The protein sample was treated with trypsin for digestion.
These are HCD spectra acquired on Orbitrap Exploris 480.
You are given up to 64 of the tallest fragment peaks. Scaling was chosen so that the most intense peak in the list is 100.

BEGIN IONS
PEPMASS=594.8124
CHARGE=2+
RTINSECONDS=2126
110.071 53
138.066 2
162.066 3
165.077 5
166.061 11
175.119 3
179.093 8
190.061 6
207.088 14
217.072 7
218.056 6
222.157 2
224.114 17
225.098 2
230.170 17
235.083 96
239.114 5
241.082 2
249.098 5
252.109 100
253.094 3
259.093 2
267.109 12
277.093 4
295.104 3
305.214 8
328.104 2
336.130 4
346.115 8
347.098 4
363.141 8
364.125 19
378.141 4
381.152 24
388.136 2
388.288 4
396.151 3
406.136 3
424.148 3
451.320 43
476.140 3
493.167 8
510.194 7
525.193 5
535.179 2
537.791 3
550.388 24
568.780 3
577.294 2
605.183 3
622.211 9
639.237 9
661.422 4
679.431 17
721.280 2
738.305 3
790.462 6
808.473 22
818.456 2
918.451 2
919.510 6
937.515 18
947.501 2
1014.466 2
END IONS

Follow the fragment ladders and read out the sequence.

Precursor neutral mass is 1187.610 Da (m/z 594.8124, charge state 2+).

y ladder as read from the C-terminus, with water plus a proton (19.018) as the base:
y1 451.320: +432.302 = K(+304.21)
y2 550.388: +99.068 = V
y3 679.431: +129.043 = E
y4 808.473: +129.042 = E
y5 937.515: +129.042 = E
Intact peptide (MH+) less the final y ion: 251.10 = perhaps H + N (order unknown)

b series, read from the N-terminus, starting from a proton (1.007):
b2 252.109: +251.102 = perhaps H + N (order unknown)
b3 381.152: +129.043 = E
b4 510.194: +129.042 = E
b5 639.237: +129.043 = E
b6 738.305: +99.068 = V
(MH+ - H2O) less the final b ion: 432.30 = K(+304.21)

What the steps support is [gap 251.102]EEEVK[TMTpro]; they leave the rest open.

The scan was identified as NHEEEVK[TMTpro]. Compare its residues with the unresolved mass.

- NH: calculated 251.102, observed 251.102
Calculated mass 1187.611 Da; observed 1187.610 Da.

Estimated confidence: secure, 99%
Annotation: 451.320 = y1, 550.388 = y2, 679.431 = y3, 808.473 = y4, 937.515 = y5, 537.791 = y6 2+, 252.109 = b2, 381.152 = b3, 510.194 = b4, 639.237 = b5, 738.305 = b6, 661.422 = y3-H2O, 790.462 = y4-H2O, 919.510 = y5-H2O, 235.083 = b2-NH3, 363.141 = b3-H2O, 364.125 = b3-NH3, 493.167 = b4-NH3, 622.211 = b5-NH3, 721.280 = b6-NH3, 224.114 = a2, 239.114 = internal HE-CO, 241.082 = internal EE-H2O, 249.098 = internal HE-H2O, 259.093 = internal EE, 267.109 = internal HE, 378.141 = internal HEE-H2O, 388.136 = internal EEE, 396.151 = internal HEE, 525.193 = internal HEEE, 110.071 = imm(H), 305.214 = cleaved tag